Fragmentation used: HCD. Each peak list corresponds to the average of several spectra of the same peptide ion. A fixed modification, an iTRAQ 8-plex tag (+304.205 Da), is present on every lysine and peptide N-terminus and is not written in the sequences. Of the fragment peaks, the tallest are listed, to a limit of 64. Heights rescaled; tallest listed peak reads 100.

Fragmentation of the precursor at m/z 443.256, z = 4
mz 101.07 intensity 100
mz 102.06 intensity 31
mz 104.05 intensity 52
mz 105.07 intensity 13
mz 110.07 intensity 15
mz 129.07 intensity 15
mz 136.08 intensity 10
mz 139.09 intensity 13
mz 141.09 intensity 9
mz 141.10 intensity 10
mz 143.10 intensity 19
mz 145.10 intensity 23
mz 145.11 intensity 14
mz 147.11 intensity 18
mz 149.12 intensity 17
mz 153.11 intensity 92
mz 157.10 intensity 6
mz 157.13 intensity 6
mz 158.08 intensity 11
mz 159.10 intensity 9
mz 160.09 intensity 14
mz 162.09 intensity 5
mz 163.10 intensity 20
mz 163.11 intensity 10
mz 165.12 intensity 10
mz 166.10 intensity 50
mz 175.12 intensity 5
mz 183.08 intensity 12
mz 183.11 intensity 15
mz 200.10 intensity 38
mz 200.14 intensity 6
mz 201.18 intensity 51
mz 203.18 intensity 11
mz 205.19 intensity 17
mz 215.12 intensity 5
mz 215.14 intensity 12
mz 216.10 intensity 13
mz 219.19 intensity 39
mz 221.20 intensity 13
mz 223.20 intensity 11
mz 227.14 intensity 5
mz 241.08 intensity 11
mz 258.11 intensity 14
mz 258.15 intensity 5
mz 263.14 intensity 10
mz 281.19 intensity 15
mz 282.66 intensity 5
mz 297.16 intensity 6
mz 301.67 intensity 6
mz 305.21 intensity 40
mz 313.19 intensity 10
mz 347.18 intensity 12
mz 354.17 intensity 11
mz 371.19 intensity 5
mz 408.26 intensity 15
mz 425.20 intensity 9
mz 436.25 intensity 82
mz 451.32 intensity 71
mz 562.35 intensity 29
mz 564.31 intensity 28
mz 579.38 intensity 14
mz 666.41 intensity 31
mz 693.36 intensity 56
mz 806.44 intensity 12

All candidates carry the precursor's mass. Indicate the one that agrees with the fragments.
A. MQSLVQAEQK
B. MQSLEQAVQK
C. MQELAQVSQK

Chosen: C (MQELAQVSQK).

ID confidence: 0.99
Identified fragments: 101.07 = imm(Q), 436.25 = b1, 451.32 = y1, 693.36 = b3, 104.05 = imm(M), 305.21 = tag ion, 666.41 = y3, 102.06 = imm(E), 562.35 = y2-NH3, 564.31 = b2, 408.26 = a1, 579.38 = y2, 806.44 = b4, 313.19 = LAQ internal, 371.19 = QEL internal